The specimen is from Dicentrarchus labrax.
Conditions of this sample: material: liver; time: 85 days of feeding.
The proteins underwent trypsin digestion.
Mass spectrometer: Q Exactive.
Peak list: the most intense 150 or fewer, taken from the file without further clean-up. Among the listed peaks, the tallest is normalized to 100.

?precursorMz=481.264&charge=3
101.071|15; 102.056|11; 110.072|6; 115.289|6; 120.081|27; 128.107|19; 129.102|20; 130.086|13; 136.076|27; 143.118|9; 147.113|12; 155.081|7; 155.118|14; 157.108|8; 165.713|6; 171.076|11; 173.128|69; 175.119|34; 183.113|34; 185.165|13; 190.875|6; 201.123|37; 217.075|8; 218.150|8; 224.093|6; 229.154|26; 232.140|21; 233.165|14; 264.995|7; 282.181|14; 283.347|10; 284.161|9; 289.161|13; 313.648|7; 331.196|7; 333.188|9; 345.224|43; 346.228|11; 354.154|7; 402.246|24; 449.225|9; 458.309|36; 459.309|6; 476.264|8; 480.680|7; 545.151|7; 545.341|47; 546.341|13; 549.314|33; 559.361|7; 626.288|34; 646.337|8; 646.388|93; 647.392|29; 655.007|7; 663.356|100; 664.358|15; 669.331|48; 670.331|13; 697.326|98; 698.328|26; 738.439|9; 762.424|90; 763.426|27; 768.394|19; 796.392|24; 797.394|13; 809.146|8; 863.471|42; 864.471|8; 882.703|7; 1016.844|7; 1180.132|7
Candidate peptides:
  RPGEEGAVTSLLGR, 99%
Molecular formula: C60H104N20O21 | Calculated mass: 1440.7685 Da | Backbone bonds with an ion: 8 of 13 | Protein: Translocase of outer mitochondrial membrane 40 homolog (yeast) (tomm40, A0A8C4DA18) | Protein positions: 244-257 | Taxon: Dicentrarchus labrax | Precursor neutral mass: 1440.770 Da
Peak annotations:
102.056 → imm. E
157.108 → y1-H2O
175.119 → y1
232.140 → y2
313.648 → b6++
345.224 → y3
346.228 → y3 iso1
449.225 → b9++
458.309 → y4
459.309 → y4 iso1
545.341 → y5
546.341 → y5 iso1
626.288 → b6
646.388 → y6
647.392 → y6 iso1
669.331 → a7
670.331 → a7 iso1
697.326 → b7
698.328 → b7 iso1
768.394 → a8
796.392 → b8
797.394 → b8 iso1